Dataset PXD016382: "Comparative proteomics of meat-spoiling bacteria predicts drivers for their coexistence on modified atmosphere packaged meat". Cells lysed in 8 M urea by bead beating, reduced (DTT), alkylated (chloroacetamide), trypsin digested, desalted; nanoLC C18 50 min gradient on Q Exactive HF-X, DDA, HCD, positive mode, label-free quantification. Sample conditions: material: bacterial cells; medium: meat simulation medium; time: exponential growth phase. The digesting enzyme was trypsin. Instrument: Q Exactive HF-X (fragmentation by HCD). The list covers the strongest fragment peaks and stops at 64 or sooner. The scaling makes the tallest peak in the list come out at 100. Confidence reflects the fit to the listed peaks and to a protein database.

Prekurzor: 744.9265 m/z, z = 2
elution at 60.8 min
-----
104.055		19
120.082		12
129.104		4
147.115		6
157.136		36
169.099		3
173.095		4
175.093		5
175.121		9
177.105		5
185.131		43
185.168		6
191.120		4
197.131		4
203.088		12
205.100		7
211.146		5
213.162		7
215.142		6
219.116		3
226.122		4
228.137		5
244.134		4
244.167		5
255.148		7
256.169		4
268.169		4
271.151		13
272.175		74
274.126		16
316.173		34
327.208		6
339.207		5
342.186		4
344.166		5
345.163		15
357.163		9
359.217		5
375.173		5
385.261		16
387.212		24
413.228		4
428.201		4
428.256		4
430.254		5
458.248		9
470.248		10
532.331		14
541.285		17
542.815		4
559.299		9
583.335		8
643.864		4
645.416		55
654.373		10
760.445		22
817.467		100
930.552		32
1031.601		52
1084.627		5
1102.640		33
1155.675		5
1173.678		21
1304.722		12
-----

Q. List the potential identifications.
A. AIMAATLGN[Deamidated]LFIPR [near certain]

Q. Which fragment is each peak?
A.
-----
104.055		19 [immonium M]
120.082		12 [immonium F]
129.104		4 [n/a]
147.115		6 [n/a]
157.136		36 [a2]
169.099		3 [n/a]
173.095		4 [int(AT)]
175.093		5 [int(MA-CO)]
175.121		9 [y1]
177.105		5 [n/a]
185.131		43 [b2]
185.168		6 [n/a]
191.120		4 [n/a]
197.131		4 [int(TL-H2O)]
203.088		12 [int(MA)]
205.100		7 [n/a]
211.146		5 [int(IP)]
213.162		7 [n/a]
215.142		6 [int(TL)]
219.116		3 [n/a]
226.122		4 [int(AAT-H2O)]
228.137		5 [n/a]
244.134		4 [int(AAT)]
244.167		5 [n/a]
255.148		7 [y2-NH3]
256.169		4 [n/a]
268.169		4 [n/a]
271.151		13 [n/a]
272.175		74 [y2]
274.126		16 [int(MAA)]
316.173		34 [b3]
327.208		6 [n/a]
339.207		5 [n/a]
342.186		4 [n/a]
344.166		5 [n/a]
345.163		15 [n/a]
357.163		9 [n/a]
359.217		5 [a4]
375.173		5 [int(MAAT)]
385.261		16 [y3]
387.212		24 [b4]
413.228		4 [n/a]
428.201		4 [n/a]
428.256		4 [n/a]
430.254		5 [a5]
458.248		9 [b5]
470.248		10 [n/a]
532.331		14 [y4]
541.285		17 [b6-H2O]
542.815		4 [y10-H2O++]
559.299		9 [b6]
583.335		8 [n/a]
643.864		4 [y12-H2O++]
645.416		55 [y5]
654.373		10 [b7-H2O]
760.445		22 [y6]
817.467		100 [y7]
930.552		32 [y8]
1031.601		52 [y9]
1084.627		5 [y10-H2O]
1102.640		33 [y10]
1155.675		5 [y11-H2O]
1173.678		21 [y11]
1304.722		12 [y12]
-----

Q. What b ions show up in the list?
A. b2, b3, b4, b5 and b6.

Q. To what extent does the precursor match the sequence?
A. Calculated m/z 744.9158 implies an error of +14.4 ppm.

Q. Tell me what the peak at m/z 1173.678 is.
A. The peak at m/z 1173.678 is y11: the last 11 residues (AATLGNLFIPR), charge 1+.

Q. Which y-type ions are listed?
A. y1, y2, y3, y4, y5, y6, y7, y8, y9, y10, y11 and y12.